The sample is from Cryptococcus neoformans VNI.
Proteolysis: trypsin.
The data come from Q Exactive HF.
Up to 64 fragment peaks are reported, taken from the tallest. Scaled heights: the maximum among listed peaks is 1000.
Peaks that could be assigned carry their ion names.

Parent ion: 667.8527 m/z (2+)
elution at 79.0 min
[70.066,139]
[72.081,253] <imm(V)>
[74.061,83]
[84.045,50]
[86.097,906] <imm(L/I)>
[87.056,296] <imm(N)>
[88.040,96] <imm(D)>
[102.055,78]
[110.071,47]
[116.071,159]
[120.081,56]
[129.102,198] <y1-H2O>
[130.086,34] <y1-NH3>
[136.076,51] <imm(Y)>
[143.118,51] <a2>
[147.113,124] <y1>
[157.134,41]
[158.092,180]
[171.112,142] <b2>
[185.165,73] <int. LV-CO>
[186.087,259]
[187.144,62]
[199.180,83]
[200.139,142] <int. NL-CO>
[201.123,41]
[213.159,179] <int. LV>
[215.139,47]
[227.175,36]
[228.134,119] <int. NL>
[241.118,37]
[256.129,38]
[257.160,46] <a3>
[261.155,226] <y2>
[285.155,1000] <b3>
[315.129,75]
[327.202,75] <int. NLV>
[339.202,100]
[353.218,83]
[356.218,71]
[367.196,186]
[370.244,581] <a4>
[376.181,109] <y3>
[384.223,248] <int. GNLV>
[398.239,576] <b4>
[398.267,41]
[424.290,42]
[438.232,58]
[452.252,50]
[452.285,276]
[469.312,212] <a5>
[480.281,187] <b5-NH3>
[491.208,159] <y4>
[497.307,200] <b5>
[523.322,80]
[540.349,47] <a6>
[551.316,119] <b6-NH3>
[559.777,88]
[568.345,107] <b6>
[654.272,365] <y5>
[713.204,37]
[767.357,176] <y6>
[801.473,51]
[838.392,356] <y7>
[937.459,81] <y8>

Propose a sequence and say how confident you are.
LGNLVAIYDDNK (confidence 0.99)

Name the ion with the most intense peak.
m/z 285.155: b3, the first 3 residues (LGN), charge 1+.

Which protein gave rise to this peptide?
Transketolase (CNAG_07445, J9VL23), residues 179 to 190.

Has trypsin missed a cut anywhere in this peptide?
No missed sites.